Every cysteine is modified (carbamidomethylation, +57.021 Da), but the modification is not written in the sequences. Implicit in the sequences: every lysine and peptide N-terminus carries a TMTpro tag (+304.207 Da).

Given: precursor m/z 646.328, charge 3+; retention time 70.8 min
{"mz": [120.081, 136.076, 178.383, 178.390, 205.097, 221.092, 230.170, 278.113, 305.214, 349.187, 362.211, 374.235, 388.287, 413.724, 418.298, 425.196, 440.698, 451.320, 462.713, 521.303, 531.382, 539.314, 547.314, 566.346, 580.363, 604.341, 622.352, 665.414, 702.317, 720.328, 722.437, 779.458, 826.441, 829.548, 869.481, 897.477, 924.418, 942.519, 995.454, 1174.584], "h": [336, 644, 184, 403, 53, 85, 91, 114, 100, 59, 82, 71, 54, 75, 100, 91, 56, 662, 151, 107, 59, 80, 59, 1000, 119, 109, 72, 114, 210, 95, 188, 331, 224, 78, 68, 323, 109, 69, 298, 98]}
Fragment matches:
451.320  y(1) +K
566.346  y(2) +D
665.414  y(3) +V
722.437  y(4) +G
779.458  y(5) +G
942.519  y(6) +Y
720.328  b(3) +S[+79.9663]FT
924.418  b(5) +FG
995.454  b(6) +A
521.303  b(2)-H3PO4
622.352  b(3)-H3PO4
702.317  b(3)-H2O
826.441  b(5)-H3PO4
897.477  b(6)-H3PO4
1174.584  b(9)-H3PO4
205.097  FG internal
221.092  YG internal
278.113  YGG internal
120.081  F immonium
136.076  Y immonium
305.214  cleaved tag
Proposed sequence: S[+79.9663]FTFGAYGGVDK (prob. 0.80); SFT[+79.9663]FGAYGGVDK (prob. 0.15)
Protein: Isoform 2 of Rap1 GTPase-activating protein 1 (Rap1gap, A2ALS5-2)
Organism: Mus musculus
Precursor neutral mass: 1935.962 Da

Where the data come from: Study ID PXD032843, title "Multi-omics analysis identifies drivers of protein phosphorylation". The biological material was derived from Mus musculus. Experimental condition: strain: Collaborative Cross strains (mixed in multiplex); material: kidney; treatment: fasted 6 hours; extract: Fe-NTA phosphopeptide enrichment; multiplexed samples: male and female mice of 58 Collaborative Cross strains plus pooled reference. Cleavage enzyme: trypsin. Acquired with HCD fragmentation.